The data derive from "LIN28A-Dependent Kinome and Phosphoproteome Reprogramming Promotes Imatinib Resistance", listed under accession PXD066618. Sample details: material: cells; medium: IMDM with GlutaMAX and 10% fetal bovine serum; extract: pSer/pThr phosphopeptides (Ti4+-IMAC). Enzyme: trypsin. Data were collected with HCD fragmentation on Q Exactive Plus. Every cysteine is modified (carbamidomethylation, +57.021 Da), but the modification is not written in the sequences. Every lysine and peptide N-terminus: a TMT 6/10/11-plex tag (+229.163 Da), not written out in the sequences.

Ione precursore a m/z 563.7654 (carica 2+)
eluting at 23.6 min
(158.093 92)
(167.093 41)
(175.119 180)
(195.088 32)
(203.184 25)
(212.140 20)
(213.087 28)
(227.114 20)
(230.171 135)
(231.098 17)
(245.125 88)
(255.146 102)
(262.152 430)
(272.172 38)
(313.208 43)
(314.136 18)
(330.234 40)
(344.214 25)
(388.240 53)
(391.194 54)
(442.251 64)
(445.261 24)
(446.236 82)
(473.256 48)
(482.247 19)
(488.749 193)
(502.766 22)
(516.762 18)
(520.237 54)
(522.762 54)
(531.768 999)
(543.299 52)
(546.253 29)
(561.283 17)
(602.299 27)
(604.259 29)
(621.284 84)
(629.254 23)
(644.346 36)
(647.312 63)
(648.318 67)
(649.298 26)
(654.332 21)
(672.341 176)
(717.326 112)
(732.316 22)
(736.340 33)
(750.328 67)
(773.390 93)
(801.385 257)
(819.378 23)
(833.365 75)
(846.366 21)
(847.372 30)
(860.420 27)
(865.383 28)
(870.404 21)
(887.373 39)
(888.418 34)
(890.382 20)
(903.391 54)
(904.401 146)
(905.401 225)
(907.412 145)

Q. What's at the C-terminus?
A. R (arginine).

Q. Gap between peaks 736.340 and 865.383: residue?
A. Between the peaks lies a gap of 129.043, matching glutamate (E), for which the residue mass is 129.043.

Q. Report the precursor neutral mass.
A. Mass (neutral) 1125.516 Da, computed as (m/z − 1.00728) × 2.

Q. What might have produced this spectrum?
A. M(+15.99)ETEESR
Match confidence: confident
Next best: nothing close

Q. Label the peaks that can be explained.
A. 158.093 (y(1)-NH3), 175.119 (y(1)), 230.171 (whole tag), 245.125 (y(2)-NH3), 262.152 (y(2)), 391.194 (y(3)), 442.251 (b(2)-CH4SO), 520.237 (y(4)), 531.768 (precursor-CH4SO++), 543.299 (b(3)-CH4SO), 604.259 (y(5)-NH3), 621.284 (y(5)), 672.341 (b(4)-CH4SO), 732.316 (y(6)-H2O), 736.340 (b(4)), 750.328 (y(6)), 801.385 (b(5)-CH4SO), 847.372 (b(5)-H2O), 865.383 (b(5)), 888.418 (b(6)-CH4SO)
Probably mixed in: NEEDEGHSNSSPR, charge 3, m/z 562.92; its peaks: 272.172 (y(2)), 446.236 (y(4)), 473.256 (b(2)), 602.299 (b(3)), 647.312 (y(6)), 717.326 (b(4)), 846.366 (b(5)), 903.391 (b(6))